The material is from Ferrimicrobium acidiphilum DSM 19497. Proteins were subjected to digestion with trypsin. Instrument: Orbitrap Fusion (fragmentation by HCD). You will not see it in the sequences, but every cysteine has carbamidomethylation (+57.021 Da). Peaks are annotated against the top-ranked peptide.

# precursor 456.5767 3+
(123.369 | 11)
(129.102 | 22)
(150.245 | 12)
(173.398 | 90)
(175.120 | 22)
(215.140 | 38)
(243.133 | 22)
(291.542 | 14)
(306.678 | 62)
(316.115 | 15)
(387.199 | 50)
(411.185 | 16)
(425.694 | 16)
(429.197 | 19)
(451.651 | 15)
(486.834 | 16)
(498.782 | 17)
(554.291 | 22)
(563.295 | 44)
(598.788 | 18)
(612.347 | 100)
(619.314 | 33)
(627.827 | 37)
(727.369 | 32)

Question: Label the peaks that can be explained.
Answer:
612.347	y5
306.678	y5^2+
387.199	y3
563.295	y10^2+
215.140	a2
627.827	y11^2+
619.314	y11-NH3^2+
727.369	y6
243.133	b2
554.291	y10-H2O^2+
175.120	y1
429.197	b4
498.782	y9^2+
411.185	b4-H2O
316.115	int(EEG)

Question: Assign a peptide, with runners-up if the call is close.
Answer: IEEGLVDPKPDR
Probability correct: 0.99

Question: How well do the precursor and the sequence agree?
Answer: From the calculated m/z, 456.5770, an error of -0.7 ppm follows.

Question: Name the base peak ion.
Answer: Peak m/z 612.347 -> y5: the last 5 residues (PKPDR), charge 1+.

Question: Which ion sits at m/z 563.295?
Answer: For m/z 563.295, the assignment is y10^2+: the last 10 residues (EGLVDPKPDR), charge 2+.